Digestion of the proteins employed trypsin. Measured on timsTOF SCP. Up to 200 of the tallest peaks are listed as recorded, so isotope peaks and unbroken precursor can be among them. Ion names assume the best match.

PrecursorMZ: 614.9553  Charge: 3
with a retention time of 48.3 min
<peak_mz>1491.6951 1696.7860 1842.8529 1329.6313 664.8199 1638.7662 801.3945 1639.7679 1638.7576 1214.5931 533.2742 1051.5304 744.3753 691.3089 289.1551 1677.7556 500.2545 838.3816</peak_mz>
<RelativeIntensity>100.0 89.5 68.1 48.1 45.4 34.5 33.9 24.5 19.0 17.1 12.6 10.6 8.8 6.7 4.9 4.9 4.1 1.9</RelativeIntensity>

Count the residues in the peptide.
The peptide is 15 residues long.

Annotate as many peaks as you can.
289.1551 y2, 533.2742 y4, 664.8199 y11++, 744.3753 y6, 801.3945 y7, 1051.5304 y9, 1214.5931 y10, 1491.6951 y12, 1638.7662 y13, 1639.7679 y13 iso1, 1842.8529 parent

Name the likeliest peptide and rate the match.
1. FGFYNYLHGPNPFNR | secure